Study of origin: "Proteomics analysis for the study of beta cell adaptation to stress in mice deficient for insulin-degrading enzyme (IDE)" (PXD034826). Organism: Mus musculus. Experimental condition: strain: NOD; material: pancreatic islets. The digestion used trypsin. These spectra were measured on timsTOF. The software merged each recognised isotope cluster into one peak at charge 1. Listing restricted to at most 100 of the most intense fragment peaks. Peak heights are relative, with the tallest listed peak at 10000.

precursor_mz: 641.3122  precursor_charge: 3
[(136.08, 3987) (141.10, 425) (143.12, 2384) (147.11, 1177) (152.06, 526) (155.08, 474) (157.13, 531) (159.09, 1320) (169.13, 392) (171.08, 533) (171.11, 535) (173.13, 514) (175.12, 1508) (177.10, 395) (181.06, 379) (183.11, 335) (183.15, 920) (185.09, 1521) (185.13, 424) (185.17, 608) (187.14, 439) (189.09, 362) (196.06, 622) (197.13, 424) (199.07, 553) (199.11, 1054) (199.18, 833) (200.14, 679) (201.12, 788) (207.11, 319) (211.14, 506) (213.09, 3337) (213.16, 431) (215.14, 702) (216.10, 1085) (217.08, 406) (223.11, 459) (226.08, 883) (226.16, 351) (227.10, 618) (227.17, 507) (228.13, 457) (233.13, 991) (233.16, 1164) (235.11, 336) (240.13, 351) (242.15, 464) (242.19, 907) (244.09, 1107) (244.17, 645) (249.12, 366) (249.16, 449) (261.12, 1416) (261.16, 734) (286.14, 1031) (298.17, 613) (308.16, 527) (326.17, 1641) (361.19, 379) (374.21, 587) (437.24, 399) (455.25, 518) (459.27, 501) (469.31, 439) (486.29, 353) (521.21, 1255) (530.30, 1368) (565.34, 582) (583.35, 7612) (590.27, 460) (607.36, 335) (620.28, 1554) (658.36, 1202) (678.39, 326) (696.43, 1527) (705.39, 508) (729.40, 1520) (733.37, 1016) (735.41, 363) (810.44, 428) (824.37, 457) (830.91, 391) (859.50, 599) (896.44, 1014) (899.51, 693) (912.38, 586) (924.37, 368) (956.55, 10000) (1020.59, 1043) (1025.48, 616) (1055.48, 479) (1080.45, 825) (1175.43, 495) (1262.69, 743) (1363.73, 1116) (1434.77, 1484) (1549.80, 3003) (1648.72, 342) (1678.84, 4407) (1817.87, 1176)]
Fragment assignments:
* 175.12 = y1
* 459.27 = y4
* 530.30 = y5
* 658.36 = y6
* 729.40 = y7
* 899.51 = y9
* 1262.69 = y12
* 1363.73 = y13
* 1434.77 = y14
* 1549.80 = y15
* 1678.84 = y16
* 244.09 = b2
* 1080.45 = b10
* 830.91 = y16-18^2
* 226.08 = b2-18
* 216.10 = a2
* 242.15 = int. GLA
Proposed sequence: NEEDATELVGLAQAVNAR plus a sodium ion in place of a proton (+21.982 Da), site not determined (90%)
From protein: Ubiquitin-like modifier-activating enzyme 1 (Uba1, Q02053)
Species: Mus musculus